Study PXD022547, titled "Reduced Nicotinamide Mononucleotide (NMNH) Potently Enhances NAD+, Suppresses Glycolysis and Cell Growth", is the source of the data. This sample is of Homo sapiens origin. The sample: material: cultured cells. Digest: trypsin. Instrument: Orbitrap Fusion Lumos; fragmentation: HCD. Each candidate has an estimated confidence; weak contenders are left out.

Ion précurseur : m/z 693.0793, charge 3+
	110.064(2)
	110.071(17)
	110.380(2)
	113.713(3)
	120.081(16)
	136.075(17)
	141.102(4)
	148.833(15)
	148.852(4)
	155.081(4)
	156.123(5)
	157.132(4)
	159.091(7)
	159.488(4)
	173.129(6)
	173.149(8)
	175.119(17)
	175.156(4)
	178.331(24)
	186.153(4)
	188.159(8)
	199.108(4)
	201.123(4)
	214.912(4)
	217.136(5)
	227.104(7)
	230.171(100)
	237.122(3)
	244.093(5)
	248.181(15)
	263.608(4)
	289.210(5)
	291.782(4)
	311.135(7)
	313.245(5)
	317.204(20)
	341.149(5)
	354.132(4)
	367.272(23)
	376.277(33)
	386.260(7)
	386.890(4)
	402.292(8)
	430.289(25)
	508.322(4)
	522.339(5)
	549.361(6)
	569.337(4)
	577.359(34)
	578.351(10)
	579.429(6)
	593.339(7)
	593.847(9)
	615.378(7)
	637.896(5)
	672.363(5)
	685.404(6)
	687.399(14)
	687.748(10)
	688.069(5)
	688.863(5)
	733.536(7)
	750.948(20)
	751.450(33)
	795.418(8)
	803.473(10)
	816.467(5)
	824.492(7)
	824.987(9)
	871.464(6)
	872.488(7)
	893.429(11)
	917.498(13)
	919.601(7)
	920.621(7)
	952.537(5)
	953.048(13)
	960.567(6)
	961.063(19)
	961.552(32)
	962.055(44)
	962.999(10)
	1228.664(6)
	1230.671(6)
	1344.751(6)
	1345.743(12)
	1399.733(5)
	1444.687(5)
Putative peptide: [TMT6plex]-SLFPENLQADK[TMT6plex]K[TMT6plex]
Confidence: 99%
Calculated mass: 2076.2188 Da; Mass error: -1.3 ppm; Explained intensity: 38%; Bonds covered: 8 of 11; Taxon: Homo sapiens; Observed mass: 2076.216 Da; Residues the ladder does not order: P4-E5, L7-Q8, A9-D10
Matched peaks:
cleaved tag: 230.171
b3: 577.359
y9++ M+1: 751.450
y1: 376.277
b2: 430.289
y2++: 367.272
b1: 317.204
y9++: 750.948
imm. F: 120.081
b6: 917.498
a2: 402.292
y4: 919.601
y2: 733.536
a3: 549.361
y7++: 637.896
int. PEN: 341.149
a1: 289.210